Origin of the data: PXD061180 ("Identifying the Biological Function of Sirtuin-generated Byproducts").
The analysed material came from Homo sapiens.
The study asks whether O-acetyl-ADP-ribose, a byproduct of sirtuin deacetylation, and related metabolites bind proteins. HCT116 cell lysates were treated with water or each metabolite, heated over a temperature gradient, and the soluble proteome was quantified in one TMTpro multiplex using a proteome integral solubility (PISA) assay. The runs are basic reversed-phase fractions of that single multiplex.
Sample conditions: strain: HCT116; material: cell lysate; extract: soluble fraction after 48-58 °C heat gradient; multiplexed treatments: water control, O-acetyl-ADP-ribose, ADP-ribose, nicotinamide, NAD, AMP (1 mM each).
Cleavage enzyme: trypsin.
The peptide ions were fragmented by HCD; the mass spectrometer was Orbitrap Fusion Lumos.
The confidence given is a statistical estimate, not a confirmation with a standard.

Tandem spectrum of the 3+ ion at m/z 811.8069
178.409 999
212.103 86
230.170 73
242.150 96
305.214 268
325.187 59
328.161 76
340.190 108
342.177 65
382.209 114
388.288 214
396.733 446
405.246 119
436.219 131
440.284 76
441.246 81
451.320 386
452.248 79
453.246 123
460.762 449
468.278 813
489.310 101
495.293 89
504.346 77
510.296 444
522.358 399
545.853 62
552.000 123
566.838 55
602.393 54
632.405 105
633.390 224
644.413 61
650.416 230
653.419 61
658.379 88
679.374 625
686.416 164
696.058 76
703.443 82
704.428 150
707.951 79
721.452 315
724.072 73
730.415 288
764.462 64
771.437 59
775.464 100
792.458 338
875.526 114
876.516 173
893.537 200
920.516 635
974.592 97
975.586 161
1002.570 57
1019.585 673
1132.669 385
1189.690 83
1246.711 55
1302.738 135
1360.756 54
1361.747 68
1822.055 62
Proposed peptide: [+304.2071]-YPNLQVIGGNVVT[-18.0106]AAQAK[+304.2071] (toss-up, 45%)
Precursor neutral mass: 2432.399 Da
Marked peaks: internal-PN = 212.103; internal-LQ = 242.150; tag ion = 305.214; internal-PNL = 325.187; internal-GGNV = 328.161; internal-IGGN = 342.177; a1 = 440.284; y1 = 451.320; internal-PNLQ = 453.246; b1 = 468.278; y2-H2O = 504.346; y2 = 522.358; y3-H2O = 632.405; y3-NH3 = 633.390; y3 = 650.416; b3 = 679.374; y4-H2O = 703.443; y4-NH3 = 704.428; y4 = 721.452; a4 = 764.462; y5-NH3 = 775.464; b4 = 792.458; y6 = 875.526; b5 = 920.516; y7 = 974.592; b6 = 1019.585; b7 = 1132.669; b8 = 1189.690; b9 = 1246.711; b10 = 1360.756